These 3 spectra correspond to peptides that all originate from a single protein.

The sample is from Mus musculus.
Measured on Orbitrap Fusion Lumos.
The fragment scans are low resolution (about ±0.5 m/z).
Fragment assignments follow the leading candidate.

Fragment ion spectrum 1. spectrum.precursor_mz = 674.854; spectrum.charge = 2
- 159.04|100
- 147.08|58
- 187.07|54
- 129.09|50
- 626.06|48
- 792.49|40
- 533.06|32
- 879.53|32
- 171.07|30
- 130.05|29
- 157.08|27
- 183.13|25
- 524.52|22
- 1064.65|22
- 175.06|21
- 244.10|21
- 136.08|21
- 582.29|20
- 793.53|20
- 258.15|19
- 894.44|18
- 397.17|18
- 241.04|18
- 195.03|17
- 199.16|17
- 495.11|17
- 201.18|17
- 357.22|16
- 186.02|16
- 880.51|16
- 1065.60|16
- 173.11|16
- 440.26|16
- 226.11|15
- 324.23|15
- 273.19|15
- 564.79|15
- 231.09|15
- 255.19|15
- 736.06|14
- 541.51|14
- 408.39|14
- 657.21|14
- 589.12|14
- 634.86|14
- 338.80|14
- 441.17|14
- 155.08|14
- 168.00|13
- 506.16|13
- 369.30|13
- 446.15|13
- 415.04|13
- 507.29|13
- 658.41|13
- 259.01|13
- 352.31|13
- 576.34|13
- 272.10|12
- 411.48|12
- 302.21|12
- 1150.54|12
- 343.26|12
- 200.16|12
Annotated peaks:
mz,ion
147.08,y1
357.22,y3
187.07,b2
244.10,b3
129.09,y1-H2O
792.49,y7-H3PO4
879.53,y8-H3PO4
1064.65,y10-H3PO4
533.06,y10-H3PO4²⁺
226.11,b3-H2O
894.44,b9-H3PO4
159.04,a2
626.06,prec-H3PO4²⁺
880.51,y8-H3PO4 isotope
1065.60,y10-H3PO4 isotope
ID: SVGQSPLRS(ph)PLK [95%]

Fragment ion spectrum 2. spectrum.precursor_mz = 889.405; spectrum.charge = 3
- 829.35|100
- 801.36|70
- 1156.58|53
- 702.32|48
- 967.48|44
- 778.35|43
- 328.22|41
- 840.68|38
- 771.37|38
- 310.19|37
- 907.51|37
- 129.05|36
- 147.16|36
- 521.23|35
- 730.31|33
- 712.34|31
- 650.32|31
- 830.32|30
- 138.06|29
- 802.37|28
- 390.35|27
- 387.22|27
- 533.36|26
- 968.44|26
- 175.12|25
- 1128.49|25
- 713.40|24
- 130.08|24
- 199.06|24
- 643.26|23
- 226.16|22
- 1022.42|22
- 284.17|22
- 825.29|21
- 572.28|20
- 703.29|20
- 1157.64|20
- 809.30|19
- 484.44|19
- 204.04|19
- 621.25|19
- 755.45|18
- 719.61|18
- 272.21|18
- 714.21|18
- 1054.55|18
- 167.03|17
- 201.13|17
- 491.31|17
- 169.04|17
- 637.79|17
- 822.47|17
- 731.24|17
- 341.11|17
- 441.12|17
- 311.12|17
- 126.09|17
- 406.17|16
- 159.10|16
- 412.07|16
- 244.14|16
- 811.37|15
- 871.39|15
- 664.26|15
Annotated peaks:
mz,ion
147.16,y1
390.35,y3
491.31,y4
702.32,y6
968.44,y8
533.36,y9²⁺
272.21,b2
387.22,b3
572.28,b5
643.26,b6
730.31,b7
829.35,b8
1156.58,b11
801.36,b16²⁺
967.48,y9-H3PO4
484.44,y9-H3PO4²⁺
1054.55,y10-H3PO4
650.32,y13-H3PO4²⁺
712.34,b7-H2O
129.05,y1-H2O or a1
244.14,a2 or y2-H2O
771.37,y7-H3PO4 or y15-H3PO4²⁺
811.37,b8-H2O or y15-H2O²⁺
703.29,y6 isotope
731.24,b7 isotope
830.32,b8 isotope
1157.64,b11 isotope
ID: RDDGQASVPTEISGTSPVS(ph)PNTQDK [98%]

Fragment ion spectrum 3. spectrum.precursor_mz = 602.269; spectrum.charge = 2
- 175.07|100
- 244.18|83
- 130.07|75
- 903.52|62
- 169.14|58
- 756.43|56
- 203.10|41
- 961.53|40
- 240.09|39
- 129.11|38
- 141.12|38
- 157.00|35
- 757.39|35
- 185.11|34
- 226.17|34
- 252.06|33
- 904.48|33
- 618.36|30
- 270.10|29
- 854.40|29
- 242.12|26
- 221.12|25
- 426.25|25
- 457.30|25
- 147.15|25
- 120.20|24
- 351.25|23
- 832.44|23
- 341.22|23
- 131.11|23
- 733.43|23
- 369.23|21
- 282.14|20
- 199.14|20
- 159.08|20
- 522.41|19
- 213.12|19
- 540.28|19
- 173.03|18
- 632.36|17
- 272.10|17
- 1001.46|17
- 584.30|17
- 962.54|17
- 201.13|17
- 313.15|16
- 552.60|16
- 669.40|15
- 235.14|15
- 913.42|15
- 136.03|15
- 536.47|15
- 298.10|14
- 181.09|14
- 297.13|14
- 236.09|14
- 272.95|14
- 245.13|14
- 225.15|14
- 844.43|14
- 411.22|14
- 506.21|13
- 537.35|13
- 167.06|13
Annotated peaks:
mz,ion
147.15,y1
244.18,y2
411.22,y3
854.40,y7
1001.46,y8
203.10,b2
129.11,y1-H2O
226.17,y2-H2O
313.15,y3-H3PO4
426.25,y4-H3PO4
506.21,y4-H2O
540.28,y5-H3PO4
669.40,y6-H3PO4
756.43,y7-H3PO4
903.52,y8-H3PO4
185.11,b2-H2O
175.07,a2
120.20,imm. F
757.39,y7-H3PO4 isotope
904.48,y8-H3PO4 isotope
ID: TTFSENLS(ph)PK [99%]

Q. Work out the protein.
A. Bridge-like lipid transfer protein family member 1 (Bltp1, A2AAE1).